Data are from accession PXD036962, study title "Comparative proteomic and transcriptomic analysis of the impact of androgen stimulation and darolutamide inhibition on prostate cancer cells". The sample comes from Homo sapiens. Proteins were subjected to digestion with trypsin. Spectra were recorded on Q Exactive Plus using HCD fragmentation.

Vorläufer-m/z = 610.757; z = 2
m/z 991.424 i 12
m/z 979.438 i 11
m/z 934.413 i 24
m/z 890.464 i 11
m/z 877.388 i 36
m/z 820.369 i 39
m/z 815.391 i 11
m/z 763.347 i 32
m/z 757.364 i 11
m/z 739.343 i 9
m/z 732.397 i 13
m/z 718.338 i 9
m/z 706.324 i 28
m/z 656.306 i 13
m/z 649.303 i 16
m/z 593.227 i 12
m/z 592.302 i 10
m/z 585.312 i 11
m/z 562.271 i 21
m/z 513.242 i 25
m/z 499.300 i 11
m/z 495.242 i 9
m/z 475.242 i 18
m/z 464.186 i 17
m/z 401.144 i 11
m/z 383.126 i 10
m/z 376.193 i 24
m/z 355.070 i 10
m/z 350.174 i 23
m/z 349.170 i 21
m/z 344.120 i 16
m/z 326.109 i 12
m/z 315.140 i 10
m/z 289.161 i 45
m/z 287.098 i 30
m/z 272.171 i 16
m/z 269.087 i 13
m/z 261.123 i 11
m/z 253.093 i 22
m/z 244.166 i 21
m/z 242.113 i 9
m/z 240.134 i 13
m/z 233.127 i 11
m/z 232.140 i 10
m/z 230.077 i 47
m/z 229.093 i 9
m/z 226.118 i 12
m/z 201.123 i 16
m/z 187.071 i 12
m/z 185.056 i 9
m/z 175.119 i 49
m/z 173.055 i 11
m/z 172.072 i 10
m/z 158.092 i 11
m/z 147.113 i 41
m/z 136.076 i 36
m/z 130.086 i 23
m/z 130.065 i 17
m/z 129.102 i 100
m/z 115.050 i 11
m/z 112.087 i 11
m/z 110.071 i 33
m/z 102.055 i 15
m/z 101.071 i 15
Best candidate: (fo)-SGGGGGGGGSSWGGR
P(correct): 0.85
Next best: none found
Modifications: formylation on the N-terminus
Bonds covered: 13 of 14
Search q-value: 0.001
From protein: Heterogeneous nuclear ribonucleoprotein A0 (HNRNPA0, Q13151)
Organism: Homo sapiens
Measured neutral mass: 1219.499 Da
Order taken from the database: S1-G2
Annotated peaks: y1 (175.12), y2 (232.14), y3 (289.16), y4 (475.24), y5 (562.27), y6 (649.30), y7 (706.32), y8 (763.35), y9 (820.37), y10 (877.39), y11 (934.41), y12 (991.42), b2 (173.06), b3 (230.08), b4 (287.10), b5 (344.12), b6 (401.14), y1-NH3 (158.09), b4-H2O (269.09), b5-H2O (326.11), b6-H2O (383.13), internal-GGG (172.07), internal-GGGG (229.09), imm(R-NH3) (112.09)